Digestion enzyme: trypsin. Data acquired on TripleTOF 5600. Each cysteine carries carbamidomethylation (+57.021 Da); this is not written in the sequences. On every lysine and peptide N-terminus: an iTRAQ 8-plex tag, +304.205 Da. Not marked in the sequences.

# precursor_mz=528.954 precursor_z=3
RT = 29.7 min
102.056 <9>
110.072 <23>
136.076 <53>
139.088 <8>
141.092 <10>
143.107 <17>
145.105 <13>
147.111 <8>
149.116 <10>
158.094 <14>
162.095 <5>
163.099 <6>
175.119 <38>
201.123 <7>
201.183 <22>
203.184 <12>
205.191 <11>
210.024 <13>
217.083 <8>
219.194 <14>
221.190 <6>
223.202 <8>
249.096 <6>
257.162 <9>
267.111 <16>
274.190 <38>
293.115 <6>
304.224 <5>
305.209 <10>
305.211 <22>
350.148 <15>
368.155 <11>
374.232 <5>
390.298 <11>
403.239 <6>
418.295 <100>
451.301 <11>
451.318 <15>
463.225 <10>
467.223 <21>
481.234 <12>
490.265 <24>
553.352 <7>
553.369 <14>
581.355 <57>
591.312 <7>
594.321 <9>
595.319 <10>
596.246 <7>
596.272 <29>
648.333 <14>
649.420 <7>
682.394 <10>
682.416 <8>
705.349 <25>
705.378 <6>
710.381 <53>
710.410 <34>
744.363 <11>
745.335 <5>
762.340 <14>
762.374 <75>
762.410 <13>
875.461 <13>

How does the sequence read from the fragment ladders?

Precursor neutral mass is 1583.840 Da (m/z 528.954, charge state 3+).

y ions in order from the C-terminus, measured from water plus a proton (19.018):
y1 175.119: +156.101 = R
y2 274.190: +99.071 = V
y4 490.265: +216.075 = possibly D + T, or E + S
y5 591.312: +101.047 = T
y6 648.333: +57.021 = G
y7 705.349: +57.016 = G
y8 762.374: +57.025 = G
y9 875.461: +113.087 = L/I
What is left from the last y ion to MH+: 709.39 = residues not identified by this step

Reading the b ions from the N-terminus, with a proton (1.007) as the start:
b1 418.295: +417.288 = L/I with the terminal +304.21
b2 581.355: +163.060 = Y
b3 710.410: +129.055 = E

Reading, N- to C-terminus: LYELGGGT(216.075 Da)VR (unresolved stretches are given as masses). I and L are not distinguished.

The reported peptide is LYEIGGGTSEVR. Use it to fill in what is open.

- SE: calculated 216.075, observed 216.075
Calculated mass 1583.846 Da; observed 1583.840 Da.

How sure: 99%
Peak annotations: 102.056 immonium E, 136.076 immonium Y, 158.094 y1-NH3, 175.119 y1, 217.083 int. SE, 257.162 y2-NH3, 274.190 y2, 293.115 int. YE, 305.211 cleaved tag, 390.298 a1, 418.295 b1, 490.265 y4, 553.369 a2, 581.355 b2, 591.312 y5, 648.333 y6, 682.416 a3, 705.349 y7, 710.410 b3, 744.363 y8-H2O, 745.335 y8-NH3, 762.374 y8, 875.461 y9